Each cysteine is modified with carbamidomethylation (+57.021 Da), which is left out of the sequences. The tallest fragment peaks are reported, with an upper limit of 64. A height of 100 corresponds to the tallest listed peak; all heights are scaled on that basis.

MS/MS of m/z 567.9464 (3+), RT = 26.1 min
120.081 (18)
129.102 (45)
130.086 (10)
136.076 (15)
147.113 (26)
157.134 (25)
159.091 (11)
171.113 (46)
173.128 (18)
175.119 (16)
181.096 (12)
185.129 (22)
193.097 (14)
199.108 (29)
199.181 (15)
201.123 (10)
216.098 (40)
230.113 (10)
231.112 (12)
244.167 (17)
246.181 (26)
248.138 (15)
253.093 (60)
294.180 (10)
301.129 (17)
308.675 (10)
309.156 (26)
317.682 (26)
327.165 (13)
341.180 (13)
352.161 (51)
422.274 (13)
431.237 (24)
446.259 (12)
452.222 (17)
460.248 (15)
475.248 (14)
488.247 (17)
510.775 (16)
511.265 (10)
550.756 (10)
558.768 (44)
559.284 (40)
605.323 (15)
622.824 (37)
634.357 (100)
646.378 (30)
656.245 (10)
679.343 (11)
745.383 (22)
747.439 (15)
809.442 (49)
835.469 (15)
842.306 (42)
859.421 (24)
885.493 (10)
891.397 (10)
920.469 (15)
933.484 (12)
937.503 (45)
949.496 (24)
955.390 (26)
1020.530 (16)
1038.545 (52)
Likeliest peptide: GHM(ox)NEAGELIPDKFK [99%]
Precursor error: -1.1 ppm
Matched intensity: 28%
Neutral mass: 1700.817 Da
Fragment assignments: y5 at 634.357, y1-H2O at 129.102, b8 at 842.306, y1 at 147.113, b9 at 955.390, y5++ at 317.682, y13-H2O++ at 745.383, imm. F at 120.081, internal PDKF at 488.247, y6 at 747.439, internal PDK at 341.180, y3 at 422.274, y2 at 294.180, b9-CH4SO at 891.397, y1-NH3 at 130.086, y5-H2O++ at 308.675, b6 at 656.245

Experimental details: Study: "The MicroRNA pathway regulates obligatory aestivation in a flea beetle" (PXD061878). The sample analysed here came from Psylliodes chrysocephalus. The digestion used trypsin. Instrument and fragmentation method: Q Exactive, HCD.